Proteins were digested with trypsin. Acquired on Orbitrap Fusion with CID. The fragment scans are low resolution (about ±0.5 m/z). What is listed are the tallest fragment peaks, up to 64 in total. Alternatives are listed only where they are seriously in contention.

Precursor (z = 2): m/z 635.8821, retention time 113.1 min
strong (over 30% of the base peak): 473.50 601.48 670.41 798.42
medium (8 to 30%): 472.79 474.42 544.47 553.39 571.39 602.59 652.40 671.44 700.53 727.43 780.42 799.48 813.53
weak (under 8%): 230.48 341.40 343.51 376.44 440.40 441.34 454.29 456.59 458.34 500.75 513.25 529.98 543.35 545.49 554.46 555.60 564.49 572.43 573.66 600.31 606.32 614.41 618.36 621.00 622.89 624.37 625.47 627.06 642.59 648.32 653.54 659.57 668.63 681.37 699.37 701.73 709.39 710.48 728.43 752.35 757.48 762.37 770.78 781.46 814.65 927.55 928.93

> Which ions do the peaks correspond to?
376.44 y1 +K[TMT6plex]
473.50 y2 +P
544.47 y3 +A
601.48 y4 +G
700.53 y5 +V
813.53 y6 +L
458.34 b5
571.39 b6 +L
670.41 b7 +V
727.43 b8 +G
798.42 b9 +A
440.40 b5-H2O
553.39 b6-H2O
652.40 b7-H2O
709.39 b8-H2O
780.42 b9-H2O
627.06 p-H2O 2+
441.34 b5-H2O 13C
474.42 y2 13C
545.49 y3 13C
554.46 b6-H2O 13C
572.43 b6 13C
602.59 y4 13C
653.54 b7-H2O 13C
671.44 b7 13C
701.73 y5 13C
710.48 b8-H2O 13C
728.43 b8 13C
781.46 b9-H2O 13C
799.48 b9 13C
814.65 y6 13C

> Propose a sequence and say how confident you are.
DGVSVLVGAPK[TMT6plex]
Chance of being right: 99%

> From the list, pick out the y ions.
y1, y2, y3, y4, y5 and y6.

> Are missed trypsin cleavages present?
The peptide contains none.